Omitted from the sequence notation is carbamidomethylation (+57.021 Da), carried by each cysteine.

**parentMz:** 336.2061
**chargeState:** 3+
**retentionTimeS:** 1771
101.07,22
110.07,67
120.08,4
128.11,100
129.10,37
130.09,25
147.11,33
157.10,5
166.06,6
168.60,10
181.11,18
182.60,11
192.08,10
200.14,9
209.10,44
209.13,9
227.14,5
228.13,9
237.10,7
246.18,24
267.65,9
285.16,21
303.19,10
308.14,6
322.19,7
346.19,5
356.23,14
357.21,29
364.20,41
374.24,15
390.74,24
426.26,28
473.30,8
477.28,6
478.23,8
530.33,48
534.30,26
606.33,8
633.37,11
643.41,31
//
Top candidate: [+42.0106]-LAHLGVQVK
Reliability: 99%
Lower-ranked matches: none close
Modifications: acetylation on the N-terminus; Chemical formula: C46H79N13O12; Precursor error: -0.6 ppm; Protein: Dolichyl-diphosphooligosaccharide--protein glycosyltransferase subunit 1 (RPN1, P04843); Taxon: Homo sapiens; Order taken from the database: none
Peak labels: 128.11 a1 | 110.07 imm. H | 530.33 y5 | 209.10 internal AH | 364.20 b3 | 129.10 y1-H2O | 147.11 y1 | 643.41 y6 | 357.21 y3-NH3 | 426.26 y8 2+ | 534.30 b5 | 130.09 y1-NH3 | 246.18 y2 | 390.74 y7 2+ | 101.07 imm. Q | 285.16 internal GVQ | 181.11 internal AH-CO | 374.24 y3 | 356.23 y3-H2O | 633.37 b6 | 182.60 b3 2+ | 200.14 internal VQ-CO | 267.65 b5 2+ | 209.13 b2-H2O | 228.13 internal VQ | 473.30 y4 | 322.19 internal AHL | 477.28 b4 | 346.19 b3-H2O | 227.14 b2 | 157.10 internal GV

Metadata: The sample under study is from Homo sapiens. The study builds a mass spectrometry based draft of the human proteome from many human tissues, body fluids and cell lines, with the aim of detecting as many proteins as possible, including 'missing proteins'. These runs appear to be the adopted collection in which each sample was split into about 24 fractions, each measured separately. The peptides result from digestion with trypsin. The spectra were recorded with HCD fragmentation.